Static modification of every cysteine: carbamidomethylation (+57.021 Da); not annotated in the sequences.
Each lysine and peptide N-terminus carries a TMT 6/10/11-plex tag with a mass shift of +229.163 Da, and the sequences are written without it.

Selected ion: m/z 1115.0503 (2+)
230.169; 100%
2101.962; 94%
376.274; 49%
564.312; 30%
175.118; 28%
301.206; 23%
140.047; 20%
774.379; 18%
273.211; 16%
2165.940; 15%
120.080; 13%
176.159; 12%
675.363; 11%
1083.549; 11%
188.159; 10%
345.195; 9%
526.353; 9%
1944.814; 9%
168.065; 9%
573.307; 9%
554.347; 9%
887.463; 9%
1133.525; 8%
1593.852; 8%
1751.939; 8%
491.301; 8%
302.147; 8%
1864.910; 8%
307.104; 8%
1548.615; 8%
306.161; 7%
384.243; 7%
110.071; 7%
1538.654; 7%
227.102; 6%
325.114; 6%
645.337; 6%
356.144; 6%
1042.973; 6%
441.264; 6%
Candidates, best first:
#1 AGSEAEIMDAFNAW(ox)DK [35%]
Measured neutral mass: 2228.086 Da
Fragment matches: 376.274 [y_1], 491.301 [y_2], 301.206 [b_1], 645.337 [b_5], 774.379 [b_6], 887.463 [b_7], 1133.525 [b_9], 675.363 [y_3-H2O], 273.211 [a_1], 120.080 [immonium F], 230.169 [tag ion]

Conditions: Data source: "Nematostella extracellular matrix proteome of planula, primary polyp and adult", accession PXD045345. Sample species: Nematostella vectensis. Protein cleavage by trypsin. The spectra were recorded on Q Exactive.